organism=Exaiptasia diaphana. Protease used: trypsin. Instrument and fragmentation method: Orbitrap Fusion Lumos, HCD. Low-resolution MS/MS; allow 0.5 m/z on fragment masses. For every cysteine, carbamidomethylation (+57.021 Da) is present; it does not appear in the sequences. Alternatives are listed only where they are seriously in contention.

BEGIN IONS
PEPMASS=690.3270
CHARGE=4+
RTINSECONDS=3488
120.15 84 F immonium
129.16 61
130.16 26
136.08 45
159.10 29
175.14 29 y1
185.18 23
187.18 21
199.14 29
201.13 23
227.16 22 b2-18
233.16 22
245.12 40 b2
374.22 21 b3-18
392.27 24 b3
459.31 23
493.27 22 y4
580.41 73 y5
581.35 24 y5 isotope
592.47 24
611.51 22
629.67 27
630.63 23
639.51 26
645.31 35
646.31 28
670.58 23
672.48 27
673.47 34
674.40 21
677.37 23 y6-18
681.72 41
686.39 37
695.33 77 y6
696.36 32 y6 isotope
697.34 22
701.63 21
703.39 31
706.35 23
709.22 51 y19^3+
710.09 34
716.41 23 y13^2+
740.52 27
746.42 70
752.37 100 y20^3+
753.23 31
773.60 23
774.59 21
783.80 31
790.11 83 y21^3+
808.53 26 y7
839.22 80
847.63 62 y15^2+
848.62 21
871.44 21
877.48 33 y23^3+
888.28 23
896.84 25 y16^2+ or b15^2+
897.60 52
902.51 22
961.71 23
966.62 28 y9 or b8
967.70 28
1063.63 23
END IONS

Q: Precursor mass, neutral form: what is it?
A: Neutral mass: 2757.279 Da; formula: (m/z − 1.00728) × 4.

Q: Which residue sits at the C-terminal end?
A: Arginine (R).

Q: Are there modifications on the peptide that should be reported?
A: Modifications to report: none.

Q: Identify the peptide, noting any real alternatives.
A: EDFIEGFKVFDRDGHGTIDSGNFR
Probability: 99%

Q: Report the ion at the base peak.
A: It is y20^3+ at m/z 752.37: the last 20 residues (EGFKVFDRDGHGTIDSGNFR), charge 3+.

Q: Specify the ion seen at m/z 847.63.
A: You are looking at y15^2+ at m/z 847.63, which corresponds to the last 15 residues (FDRDGHGTIDSGNFR), charge 2+.

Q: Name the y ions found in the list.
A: y1, y4, y5, y6, y7, y13, y15, y19, y20, y21 and y23.

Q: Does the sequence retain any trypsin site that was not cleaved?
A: Count: 2. Location: after K8 and R12.